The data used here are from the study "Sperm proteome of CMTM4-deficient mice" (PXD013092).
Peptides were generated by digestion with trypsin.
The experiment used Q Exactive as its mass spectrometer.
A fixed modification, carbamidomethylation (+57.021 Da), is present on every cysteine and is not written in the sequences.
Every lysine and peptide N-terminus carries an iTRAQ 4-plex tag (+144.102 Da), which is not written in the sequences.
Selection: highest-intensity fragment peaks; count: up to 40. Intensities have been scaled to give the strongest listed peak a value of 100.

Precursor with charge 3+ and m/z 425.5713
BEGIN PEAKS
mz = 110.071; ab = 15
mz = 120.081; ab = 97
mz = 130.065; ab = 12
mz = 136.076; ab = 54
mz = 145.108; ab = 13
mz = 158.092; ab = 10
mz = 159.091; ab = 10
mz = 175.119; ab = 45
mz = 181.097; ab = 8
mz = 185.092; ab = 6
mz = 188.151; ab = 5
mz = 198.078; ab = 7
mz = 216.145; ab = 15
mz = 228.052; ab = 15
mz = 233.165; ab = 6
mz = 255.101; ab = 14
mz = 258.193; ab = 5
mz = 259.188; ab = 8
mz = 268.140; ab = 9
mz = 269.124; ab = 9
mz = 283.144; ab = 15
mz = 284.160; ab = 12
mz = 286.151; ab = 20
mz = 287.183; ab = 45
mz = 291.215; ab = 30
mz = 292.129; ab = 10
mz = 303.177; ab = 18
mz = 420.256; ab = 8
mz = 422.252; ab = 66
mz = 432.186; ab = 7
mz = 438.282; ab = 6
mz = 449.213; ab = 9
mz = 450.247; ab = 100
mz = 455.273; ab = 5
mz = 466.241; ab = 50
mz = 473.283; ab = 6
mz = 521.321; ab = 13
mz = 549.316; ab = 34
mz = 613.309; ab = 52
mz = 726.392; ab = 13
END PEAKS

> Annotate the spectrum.
450.247 (b3); 120.081 (Imm-F); 422.252 (a3); 136.076 (Imm-Y); 613.309 (y4); 466.241 (y3); 175.119 (y1); 287.183 (b2); 549.316 (b4); 286.151 (y2-NH3); 303.177 (y2); 216.145 (b1); 726.392 (y5); 521.321 (a4); 145.108 (cleaved tag); 292.129 (internal YQ); 158.092 (y1-NH3); 449.213 (y3-NH3); 259.188 (a2); 188.151 (a1)

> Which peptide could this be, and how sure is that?
AAYVLFYQR
Certainty: 99%

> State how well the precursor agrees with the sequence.
The calculated value is m/z 425.5720, and the resulting error is -1.6 ppm.

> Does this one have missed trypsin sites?
Zero missed sites.

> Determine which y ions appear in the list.
y1, y2, y3, y4 and y5.